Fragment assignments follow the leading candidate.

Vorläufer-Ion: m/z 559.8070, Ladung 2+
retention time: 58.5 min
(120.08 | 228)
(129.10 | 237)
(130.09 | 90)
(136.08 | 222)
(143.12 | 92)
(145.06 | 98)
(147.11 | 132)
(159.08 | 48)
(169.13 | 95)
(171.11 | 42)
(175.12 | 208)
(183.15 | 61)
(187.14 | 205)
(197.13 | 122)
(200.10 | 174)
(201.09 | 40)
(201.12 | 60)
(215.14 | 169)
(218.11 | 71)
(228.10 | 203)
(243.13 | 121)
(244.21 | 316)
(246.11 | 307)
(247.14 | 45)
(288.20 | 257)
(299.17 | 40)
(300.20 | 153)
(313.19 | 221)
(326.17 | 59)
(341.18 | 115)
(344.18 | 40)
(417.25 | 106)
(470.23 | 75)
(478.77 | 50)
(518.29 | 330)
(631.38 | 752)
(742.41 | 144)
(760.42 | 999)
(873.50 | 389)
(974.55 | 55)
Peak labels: y1 +R at 175.12, y2 +L at 288.20, y3 +E at 417.25, y4 +T at 518.29, y5 +L at 631.38, y6 +E at 760.42, y7 +L at 873.50, y8 +T at 974.55, b2 +SG at 145.06, b3 +T at 246.11, y6-H2O at 742.41, y8-H2O++ at 478.77, b3-H2O at 228.10, b4-H2O at 341.18, b5-H2O at 470.23, a3 at 218.11, int GT at 159.08, int TL-CO at 187.14, int TL-H2O at 197.13, int TL at 215.14, int LE at 243.13, int TLE-H2O at 326.17, int TLE at 344.18
Match: SGTLELTELR
Match confidence: firm, 99%
Mods: none
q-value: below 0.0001
Protein's organism: Entamoeba histolytica
Neutral mass: 1117.599 Da
Stretches of unproven order: S1-G2

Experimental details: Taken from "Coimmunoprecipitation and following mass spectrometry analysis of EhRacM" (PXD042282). The sample under study is from Entamoeba histolytica HM-1:IMSS. Experimental condition: strain: HM-1:IMSS; material: trophozoites; genotype: HA-EhRacM overexpression; treatment: DSP crosslinking; medium: BIS medium; extract: anti-HA co-immunoprecipitation eluate. The proteins underwent trypsin digestion. These spectra were measured on Orbitrap Fusion Lumos.